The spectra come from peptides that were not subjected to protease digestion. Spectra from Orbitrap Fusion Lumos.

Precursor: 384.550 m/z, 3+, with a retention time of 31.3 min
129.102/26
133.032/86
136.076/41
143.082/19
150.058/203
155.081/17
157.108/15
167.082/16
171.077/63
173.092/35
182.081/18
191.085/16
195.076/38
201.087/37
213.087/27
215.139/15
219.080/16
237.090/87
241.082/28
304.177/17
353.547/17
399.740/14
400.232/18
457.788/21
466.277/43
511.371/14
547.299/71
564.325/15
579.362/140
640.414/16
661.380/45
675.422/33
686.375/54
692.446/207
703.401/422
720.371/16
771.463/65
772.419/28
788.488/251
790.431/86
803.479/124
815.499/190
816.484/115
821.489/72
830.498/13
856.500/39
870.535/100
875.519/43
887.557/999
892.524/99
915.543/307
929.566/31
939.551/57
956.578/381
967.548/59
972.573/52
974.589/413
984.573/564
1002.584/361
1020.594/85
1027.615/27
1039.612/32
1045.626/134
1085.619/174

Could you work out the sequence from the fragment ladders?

With m/z 384.550 and charge 3+, the precursor has a neutral mass of 1150.628 Da.

In the y series, reading runs from the C-terminus and begins at water plus a proton (19.018):
y1 150.058: +131.040 = M
y2 237.090: +87.032 = S
y 720.371: +483.281 = a stretch that the mass alone does not identify
The whole peptide (MH+) lies 431.26 above the last y ion, matching a stretch that the mass alone does not identify

Starting from a proton (1.007), the b series reads from the N-terminus:
b2 304.177: +303.170 = a gap that could be F + R
b4 547.299: +243.122 = a gap that could be D + K, or R + S
b5 703.401: +156.102 = R
b6 816.484: +113.083 = L/I
b7 915.543: +99.059 = V
b8 1002.584: +87.041 = S
What remains between the final b ion and the whole peptide (MH+, less water)? 131.04 = M

b 304.177 plus y 720.371 differs from the neutral mass plus two protons by 128.09 = K
b 547.299 plus y 720.371 differs from the neutral mass plus two protons by 115.03 = D

Sequence with mass gaps: [gap 303.170]KDRLVSM. I and L are not distinguished.

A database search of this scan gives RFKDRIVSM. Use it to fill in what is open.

303.170: RF, 303.170 by calculation
The whole peptide comes to 1150.628 Da, against 1150.628 measured.

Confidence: high
Assigned peaks: {"150.058": "y1+", "237.090": "y2+", "720.371": "y6+", "304.177": "b2+", "547.299": "b4+", "703.401": "b5+", "816.484": "b6+", "915.543": "b7+", "1002.584": "b8+", "219.080": "y2-H2O+", "686.375": "b5-NH3+", "399.740": "b6-H2O++", "400.232": "b6-NH3++", "984.573": "b8-H2O+", "788.488": "a6+", "887.557": "a7+", "974.589": "a8+"}
Likely co-fragmented peptide: EEAEIIRKY/3 at m/z 384.21, with y1+ 182.081, y3+ 466.277, y4+ 579.362, y5+ 692.446, y6+ 821.489, y7+ 892.524